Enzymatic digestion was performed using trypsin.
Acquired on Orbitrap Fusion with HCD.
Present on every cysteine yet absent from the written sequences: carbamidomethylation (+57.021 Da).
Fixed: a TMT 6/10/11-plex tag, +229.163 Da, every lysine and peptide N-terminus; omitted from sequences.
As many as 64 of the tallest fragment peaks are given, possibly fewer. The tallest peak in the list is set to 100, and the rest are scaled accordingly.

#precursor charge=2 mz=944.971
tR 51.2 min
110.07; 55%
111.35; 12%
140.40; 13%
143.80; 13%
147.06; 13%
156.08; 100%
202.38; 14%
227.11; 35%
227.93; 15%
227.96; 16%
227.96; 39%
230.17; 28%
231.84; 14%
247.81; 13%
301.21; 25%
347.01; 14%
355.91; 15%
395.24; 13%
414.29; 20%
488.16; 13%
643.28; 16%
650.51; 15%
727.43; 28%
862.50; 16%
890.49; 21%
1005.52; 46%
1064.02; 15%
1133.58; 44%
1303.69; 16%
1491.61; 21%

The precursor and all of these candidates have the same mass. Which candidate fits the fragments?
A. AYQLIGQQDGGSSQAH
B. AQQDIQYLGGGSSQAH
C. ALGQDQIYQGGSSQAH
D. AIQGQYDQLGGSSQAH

D

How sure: confident
Identified fragments: 110.07: imm H, 156.08: y(1), 227.11: y(2), 230.17: tag ion, 301.21: b(1), 414.29: b(2), 643.28: y(7), 727.43: b(5), 862.50: a(6), 890.49: b(6), 1005.52: b(7), 1133.58: b(8), 1303.69: b(10)